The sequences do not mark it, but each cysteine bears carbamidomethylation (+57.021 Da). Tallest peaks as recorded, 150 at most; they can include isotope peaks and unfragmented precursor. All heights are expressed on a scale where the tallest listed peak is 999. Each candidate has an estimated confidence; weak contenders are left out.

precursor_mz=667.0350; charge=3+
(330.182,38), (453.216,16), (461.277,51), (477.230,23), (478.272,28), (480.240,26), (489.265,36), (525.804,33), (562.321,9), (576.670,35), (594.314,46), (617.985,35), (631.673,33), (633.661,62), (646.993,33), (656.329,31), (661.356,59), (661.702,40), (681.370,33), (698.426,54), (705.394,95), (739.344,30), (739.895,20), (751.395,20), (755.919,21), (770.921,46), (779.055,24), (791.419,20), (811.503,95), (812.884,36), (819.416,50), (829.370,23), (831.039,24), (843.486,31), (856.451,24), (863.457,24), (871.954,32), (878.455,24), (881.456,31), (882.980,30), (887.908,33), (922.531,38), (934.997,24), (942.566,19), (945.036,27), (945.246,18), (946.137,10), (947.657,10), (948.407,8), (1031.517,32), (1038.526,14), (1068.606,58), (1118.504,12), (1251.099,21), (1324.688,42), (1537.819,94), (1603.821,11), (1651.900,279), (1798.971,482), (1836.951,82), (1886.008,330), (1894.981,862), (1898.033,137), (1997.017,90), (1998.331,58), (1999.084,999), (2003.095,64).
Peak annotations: 330.182 b3-H2O | 461.277 b4 | 525.804 y8-H2O 2+ | 661.356 prec-NH3 3+ | 698.426 y5 | 705.394 y11 2+ | 811.503 y6 | 922.531 y7-NH3 | 934.997 y15-NH3 2+ | 1068.606 y8 | 1651.900 y13 | 1798.971 y14 | 1886.008 y15 | 1999.084 prec
Possible sequences:
1. ISFLENNLEQLTK(hib)VHK	65%
2. ISFLENNLEQLTKVHK(hib)	20%
Positional isomers that this scan does not fully resolve.

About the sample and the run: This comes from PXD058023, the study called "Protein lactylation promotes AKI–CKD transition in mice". This sample is of Mus musculus origin. Sample details: material: kidney. The proteins were cleaved with trypsin. Instrument = timsTOF Pro. Where isotope peaks gave a fragment's charge, it was converted to its singly charged m/z.